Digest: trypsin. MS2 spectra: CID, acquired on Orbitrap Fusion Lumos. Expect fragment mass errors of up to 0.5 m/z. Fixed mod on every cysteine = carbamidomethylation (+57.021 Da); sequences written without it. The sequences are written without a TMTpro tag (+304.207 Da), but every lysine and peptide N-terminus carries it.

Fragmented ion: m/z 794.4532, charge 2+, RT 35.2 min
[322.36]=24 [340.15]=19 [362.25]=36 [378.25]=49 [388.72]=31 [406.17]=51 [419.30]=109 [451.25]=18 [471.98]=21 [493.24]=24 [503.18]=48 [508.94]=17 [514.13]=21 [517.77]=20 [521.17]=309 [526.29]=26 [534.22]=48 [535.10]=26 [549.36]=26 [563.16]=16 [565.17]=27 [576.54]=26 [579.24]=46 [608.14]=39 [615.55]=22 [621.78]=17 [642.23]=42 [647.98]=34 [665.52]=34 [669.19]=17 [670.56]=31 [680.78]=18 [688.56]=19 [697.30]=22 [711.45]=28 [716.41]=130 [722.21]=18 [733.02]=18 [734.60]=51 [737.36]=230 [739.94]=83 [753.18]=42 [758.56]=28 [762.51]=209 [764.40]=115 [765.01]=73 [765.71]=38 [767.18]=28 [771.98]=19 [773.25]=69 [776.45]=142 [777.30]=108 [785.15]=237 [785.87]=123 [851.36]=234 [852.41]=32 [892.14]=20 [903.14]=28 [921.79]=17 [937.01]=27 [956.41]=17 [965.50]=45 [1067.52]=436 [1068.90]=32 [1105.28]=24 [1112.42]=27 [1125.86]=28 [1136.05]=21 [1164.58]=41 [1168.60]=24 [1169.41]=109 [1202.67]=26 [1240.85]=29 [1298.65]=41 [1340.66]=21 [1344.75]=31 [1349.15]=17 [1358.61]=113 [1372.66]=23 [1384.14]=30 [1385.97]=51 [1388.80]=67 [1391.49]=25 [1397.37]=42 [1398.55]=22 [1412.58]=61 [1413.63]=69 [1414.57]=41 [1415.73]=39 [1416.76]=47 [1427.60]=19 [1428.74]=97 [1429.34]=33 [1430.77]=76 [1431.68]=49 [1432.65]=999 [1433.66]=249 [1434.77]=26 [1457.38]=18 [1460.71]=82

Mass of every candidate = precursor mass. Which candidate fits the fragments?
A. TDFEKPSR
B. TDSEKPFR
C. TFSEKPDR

B, i.e. TDSEKPFR.

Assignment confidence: very high, 98%
Marked peaks: y3 at 419.30, y4 at 851.36, y6 at 1067.52, b1 at 406.17, b2 at 521.17, b3 at 608.14, b4 at 737.36, b5 at 1169.41, b7 at 1413.63, y7-H2O at 1164.58, b2-H2O at 503.18, a1 at 378.25, a2 at 493.24, p-H2O++ at 785.15, y4 isotope at 852.41, b7 isotope at 1414.57